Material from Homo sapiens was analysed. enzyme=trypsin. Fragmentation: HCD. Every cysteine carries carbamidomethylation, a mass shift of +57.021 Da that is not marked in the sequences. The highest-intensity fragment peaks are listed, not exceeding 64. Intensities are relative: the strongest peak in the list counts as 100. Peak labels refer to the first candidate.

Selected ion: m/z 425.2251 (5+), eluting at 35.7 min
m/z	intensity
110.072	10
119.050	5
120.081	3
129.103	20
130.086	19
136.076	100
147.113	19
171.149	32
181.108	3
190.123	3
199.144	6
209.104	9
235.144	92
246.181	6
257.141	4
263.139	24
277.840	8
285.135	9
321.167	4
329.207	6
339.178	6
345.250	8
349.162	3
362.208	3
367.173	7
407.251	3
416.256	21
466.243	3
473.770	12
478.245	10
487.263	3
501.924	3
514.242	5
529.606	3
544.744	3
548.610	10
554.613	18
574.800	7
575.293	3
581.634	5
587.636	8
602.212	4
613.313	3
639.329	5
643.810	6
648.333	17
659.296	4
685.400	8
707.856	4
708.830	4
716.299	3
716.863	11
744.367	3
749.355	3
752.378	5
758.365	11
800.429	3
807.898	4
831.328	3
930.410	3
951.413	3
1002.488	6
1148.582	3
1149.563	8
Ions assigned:
147.11: y1 +K
246.18: y2 +V
345.25: y3 +V
416.26: y7 2+
277.84: y7 3+
473.77: y8 2+ +D
1148.58: y10 +SD
574.80: y10 2+
648.33: y11 2+ +F
716.86: y12 2+ +H
478.25: y12 3+
752.38: y13 2+ +A
501.92: y13 3+
554.61: y15 3+ +GT
587.64: y16 3+ +V
263.14: b2 +VY
362.21: b3 +V
129.10: y1-H2O
130.09: y1-NH3
407.25: y7-H2O 2+
639.33: y11-H2O 2+
707.86: y12-H2O 2+
235.14: a2
171.15: int. VV-CO
181.11: int. AH-CO
199.14: int. VV
209.10: int. AH
257.14: int. HF-CO
285.14: int. HF
367.17: int. GTAH
487.26: int. DSKR
110.07: Imm-H
120.08: Imm-F
136.08: Imm-Y
Peptide matches:
1) VYVVGTAHFSDDSKRDVVK (very strong, 99%)
Elemental formula: C94H148N26O30
Error: +1.7 ppm
Backbone bonds with an ion: 12 of 18
From protein: TraB domain-containing protein (TRABD, Q9H4I3)
Position in protein: 75-93
Organism: Homo sapiens
Observed mass: 2121.089 Da
Stretches of unproven order: V1-Y2, G5-T6, S10-D11, S13-D16